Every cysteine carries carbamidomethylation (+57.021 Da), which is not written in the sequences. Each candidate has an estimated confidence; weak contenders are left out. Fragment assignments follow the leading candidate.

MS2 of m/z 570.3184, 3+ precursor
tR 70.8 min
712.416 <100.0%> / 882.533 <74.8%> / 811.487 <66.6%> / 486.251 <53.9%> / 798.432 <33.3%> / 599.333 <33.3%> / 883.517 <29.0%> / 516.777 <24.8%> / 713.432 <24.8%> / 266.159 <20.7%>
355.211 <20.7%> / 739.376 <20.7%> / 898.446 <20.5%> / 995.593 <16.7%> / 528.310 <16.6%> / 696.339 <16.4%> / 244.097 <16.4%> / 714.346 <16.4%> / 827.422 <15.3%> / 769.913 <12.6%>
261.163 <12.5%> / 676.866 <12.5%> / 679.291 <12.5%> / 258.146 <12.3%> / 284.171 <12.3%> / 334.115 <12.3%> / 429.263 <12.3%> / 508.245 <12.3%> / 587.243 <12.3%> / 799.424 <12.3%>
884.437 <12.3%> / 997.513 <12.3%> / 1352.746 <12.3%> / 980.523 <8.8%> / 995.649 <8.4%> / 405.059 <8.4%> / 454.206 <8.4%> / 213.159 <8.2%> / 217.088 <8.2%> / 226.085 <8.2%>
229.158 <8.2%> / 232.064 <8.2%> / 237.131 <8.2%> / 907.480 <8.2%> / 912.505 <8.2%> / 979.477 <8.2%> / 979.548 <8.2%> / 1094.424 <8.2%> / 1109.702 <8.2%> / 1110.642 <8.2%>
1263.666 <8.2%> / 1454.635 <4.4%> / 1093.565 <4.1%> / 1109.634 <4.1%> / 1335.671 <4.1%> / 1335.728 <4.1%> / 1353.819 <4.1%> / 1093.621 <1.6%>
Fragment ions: {"712.416": "y6", "882.533": "y8", "811.487": "y7", "486.251": "y4", "798.432": "y15++", "599.333": "y5", "266.159": "y2-H2O", "355.211": "y3", "898.446": "b9", "995.593": "y9", "696.339": "b7-H2O", "714.346": "b7", "827.422": "b8", "769.913": "y14++", "676.866": "y12++", "258.146": "b3", "284.171": "y2", "997.513": "b10", "1352.746": "y12", "980.523": "b10-NH3", "213.159": "int. VL", "1109.634": "y10", "1335.728": "y12-NH3"}
Top hit: LGSVNENLAVLLMAHK, probability 99%
Modified residues: none
Monoisotopic mass: 1707.9342 Da
Error: -0.5 ppm
Share of listed intensity explained: 61%
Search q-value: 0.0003
Neutral mass: 1707.933 Da
Residues the ladder does not order: N5-E6, H15-K16

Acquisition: Organism of origin: Oncorhynchus mykiss. Sample details: material: posterior intestinal mucosa; treatment: Yersinia ruckeri biotype 2 (A7959-11) bath exposure; time: 3 days post exposure; extract: FASP tryptic digest. The enzyme used for digestion was trypsin. The mass spectrometer used for acquisition was TripleTOF 5600.